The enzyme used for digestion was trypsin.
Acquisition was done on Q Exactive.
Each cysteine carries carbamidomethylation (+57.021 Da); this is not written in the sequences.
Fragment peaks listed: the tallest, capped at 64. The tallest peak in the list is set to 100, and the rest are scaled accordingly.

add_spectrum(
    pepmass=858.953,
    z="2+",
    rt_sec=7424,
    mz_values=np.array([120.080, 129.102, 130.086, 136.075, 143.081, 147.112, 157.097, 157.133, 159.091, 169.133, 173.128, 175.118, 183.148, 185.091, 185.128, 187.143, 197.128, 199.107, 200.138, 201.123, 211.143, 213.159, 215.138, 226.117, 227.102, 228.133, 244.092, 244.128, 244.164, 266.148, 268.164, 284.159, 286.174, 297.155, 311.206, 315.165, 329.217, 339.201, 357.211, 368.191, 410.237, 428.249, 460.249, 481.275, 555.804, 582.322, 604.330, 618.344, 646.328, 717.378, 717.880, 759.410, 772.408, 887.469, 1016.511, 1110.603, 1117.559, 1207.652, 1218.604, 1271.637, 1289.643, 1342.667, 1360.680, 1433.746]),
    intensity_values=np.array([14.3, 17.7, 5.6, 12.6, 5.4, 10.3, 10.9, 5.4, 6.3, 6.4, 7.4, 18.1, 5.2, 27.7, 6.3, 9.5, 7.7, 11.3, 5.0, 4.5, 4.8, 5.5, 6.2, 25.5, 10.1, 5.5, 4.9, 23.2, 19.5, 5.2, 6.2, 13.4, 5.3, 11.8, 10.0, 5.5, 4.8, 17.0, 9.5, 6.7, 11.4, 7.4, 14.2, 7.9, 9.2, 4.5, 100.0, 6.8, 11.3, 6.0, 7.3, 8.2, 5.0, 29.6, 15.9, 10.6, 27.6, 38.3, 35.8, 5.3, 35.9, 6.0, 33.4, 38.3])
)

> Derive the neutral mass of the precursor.
From (m/z − 1.00728) × 2 we get 1715.891 Da.

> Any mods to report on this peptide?
None to report.

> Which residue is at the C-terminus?
Residue: arginine (R).

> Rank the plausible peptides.
AATIAATTEGALWGLDR
Estimated probability: 99%

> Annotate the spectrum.
- y12, 1289.643
- y11, 1218.604
- y13, 1360.680
- y8, 887.469
- y10, 1117.559
- b3-H2O, 226.117
- b3, 244.128
- y1, 175.118
- b4-H2O, 339.201
- y9, 1016.511
- y4, 460.249
- b5-H2O, 410.237
- y5, 646.328
- b4, 357.211
- TI-CO internal, 187.143
- y6, 759.410
- b6-H2O, 481.275
- TI-H2O internal, 197.128
- b5, 428.249
- imm(W), 159.091
- IA internal, 185.128
- TI internal, 215.138
- ATI-H2O internal, 268.164
- y13-H2O, 1342.667
- IA-CO internal, 157.133
- b2, 143.081
- y12-H2O, 1271.637
- ATI internal, 286.174
- a4, 329.217
- b7-H2O, 582.322

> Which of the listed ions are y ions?
y1, y4, y5, y6, y8, y9, y10, y11, y12 and y13.

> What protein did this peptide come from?
cAMP-dependent protein kinase type II-alpha regulatory subunit (PRKAR2A, A0A671YT49), residues 220 to 236.

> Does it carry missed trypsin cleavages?
It has none.

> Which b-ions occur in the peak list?
b2, b3, b4 and b5.